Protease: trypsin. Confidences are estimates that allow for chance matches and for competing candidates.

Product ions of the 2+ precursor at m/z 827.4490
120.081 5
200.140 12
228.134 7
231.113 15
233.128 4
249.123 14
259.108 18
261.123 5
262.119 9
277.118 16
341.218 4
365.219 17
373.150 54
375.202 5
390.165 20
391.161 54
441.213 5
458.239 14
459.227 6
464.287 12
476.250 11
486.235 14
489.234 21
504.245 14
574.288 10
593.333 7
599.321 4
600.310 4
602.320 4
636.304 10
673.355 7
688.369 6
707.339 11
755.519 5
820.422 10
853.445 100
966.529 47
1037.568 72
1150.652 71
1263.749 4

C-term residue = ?
Residue: lysine (K).

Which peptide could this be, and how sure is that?
EFNILALPYEVFAK, probability 99%

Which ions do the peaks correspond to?
853.445  y7+
1037.568  y9+
1150.652  y10+
373.150  b3-H2O+
391.161  b3+
966.529  y8+
489.234  internal PYEV
390.165  internal PYE
259.108  b2-H2O+
365.219  y3+
277.118  b2+
504.245  b4+
486.235  b4-H2O+
249.123  a2+
464.287  y4+
200.140  y2-H2O+
707.339  internal PYEVFA
476.250  a4+
636.304  internal PYEVF
262.119  internal FN
228.134  internal NI
593.333  y5+
688.369  b6+
261.123  internal PY
120.081  Imm-F
375.202  internal FNI
233.128  internal PY-CO
341.218  internal NIL
599.321  b5-H2O+

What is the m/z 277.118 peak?
The peak at m/z 277.118 is b2+: the first 2 residues (EF), charge 1+.

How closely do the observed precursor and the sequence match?
The expected m/z is 827.4480, making the error +1.2 ppm.